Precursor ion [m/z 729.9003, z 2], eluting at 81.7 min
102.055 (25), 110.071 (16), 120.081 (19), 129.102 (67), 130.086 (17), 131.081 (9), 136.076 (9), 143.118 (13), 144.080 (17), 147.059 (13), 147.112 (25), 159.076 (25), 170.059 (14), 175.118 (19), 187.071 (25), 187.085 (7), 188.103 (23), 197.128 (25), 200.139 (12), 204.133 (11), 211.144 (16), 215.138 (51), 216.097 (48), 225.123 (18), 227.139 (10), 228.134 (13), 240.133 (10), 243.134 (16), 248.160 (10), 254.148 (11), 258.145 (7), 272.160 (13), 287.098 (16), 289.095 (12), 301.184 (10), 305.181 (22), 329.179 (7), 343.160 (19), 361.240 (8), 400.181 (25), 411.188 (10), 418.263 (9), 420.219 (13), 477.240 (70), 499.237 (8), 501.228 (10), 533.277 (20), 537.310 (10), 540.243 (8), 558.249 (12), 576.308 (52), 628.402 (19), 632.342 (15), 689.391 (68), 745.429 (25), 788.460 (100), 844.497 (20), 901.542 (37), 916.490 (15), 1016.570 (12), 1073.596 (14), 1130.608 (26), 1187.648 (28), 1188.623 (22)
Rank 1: (+57.02)-SAINDIVLVGGSTR - 55%
Neutral mass: 1457.786 Da
Assignments: 175.118 -> y1; 420.219 -> y4; 477.240 -> y5; 576.308 -> y6; 689.391 -> y7; 788.460 -> y8; 901.542 -> y9; 1016.570 -> y10; 1130.608 -> y11; 216.097 -> b2; 329.179 -> b3; 558.249 -> b5; 540.243 -> b5-H2O; 188.103 -> a2; 301.184 -> a3; 343.160 -> IND internal

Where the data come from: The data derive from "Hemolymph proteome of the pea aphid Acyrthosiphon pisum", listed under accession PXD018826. The sample derives from Acyrthosiphon pisum. Conditions of this sample: strain: LL01; material: hemolymph; extract: hemolymph supernatant, 2D gel spot, trypsin digest; fraction: 2D gel spot 7. Digest: trypsin. Spectrometer: Q Exactive.